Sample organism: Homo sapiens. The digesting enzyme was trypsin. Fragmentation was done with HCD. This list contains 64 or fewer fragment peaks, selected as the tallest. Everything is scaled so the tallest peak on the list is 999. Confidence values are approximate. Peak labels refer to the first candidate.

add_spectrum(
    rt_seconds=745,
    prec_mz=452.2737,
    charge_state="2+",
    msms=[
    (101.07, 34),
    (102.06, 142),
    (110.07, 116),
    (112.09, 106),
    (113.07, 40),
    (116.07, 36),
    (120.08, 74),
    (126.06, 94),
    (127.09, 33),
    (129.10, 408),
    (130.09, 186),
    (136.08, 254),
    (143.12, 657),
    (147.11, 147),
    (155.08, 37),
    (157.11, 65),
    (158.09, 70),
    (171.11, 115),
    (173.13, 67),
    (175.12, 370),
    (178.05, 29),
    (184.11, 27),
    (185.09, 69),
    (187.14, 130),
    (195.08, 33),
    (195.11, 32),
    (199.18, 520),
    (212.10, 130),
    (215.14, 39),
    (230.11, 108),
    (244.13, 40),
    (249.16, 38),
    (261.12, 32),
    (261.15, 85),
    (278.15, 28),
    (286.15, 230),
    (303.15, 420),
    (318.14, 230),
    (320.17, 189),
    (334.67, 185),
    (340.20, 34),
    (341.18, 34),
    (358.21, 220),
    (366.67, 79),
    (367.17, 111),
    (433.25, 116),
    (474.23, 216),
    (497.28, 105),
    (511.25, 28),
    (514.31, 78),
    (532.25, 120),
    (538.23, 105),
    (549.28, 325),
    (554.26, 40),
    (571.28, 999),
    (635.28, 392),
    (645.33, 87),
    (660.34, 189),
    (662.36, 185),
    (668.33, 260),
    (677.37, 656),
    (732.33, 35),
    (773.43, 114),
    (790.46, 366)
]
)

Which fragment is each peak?
147.11 (y(1)), 261.15 (y(2)), 358.21 (y(3)), 514.31 (y(4)), 677.37 (y(5)), 790.46 (y(6)), 129.10 (y(1)-H2O), 130.09 (y(1)-NH3), 244.13 (y(2)-NH3), 340.20 (y(3)-H2O), 341.18 (y(3)-NH3), 497.28 (y(4)-NH3), 660.34 (y(5)-NH3), 773.43 (y(6)-NH3), 199.18 (a(2)), 433.25 (internal LYR), 112.09 (immonium R-NH3), 136.08 (immonium Y)

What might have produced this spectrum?
* LLYRPNK (99%)

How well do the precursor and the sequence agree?
Error in ppm: -1.0 (calculated m/z 452.2742).

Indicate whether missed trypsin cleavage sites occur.
No.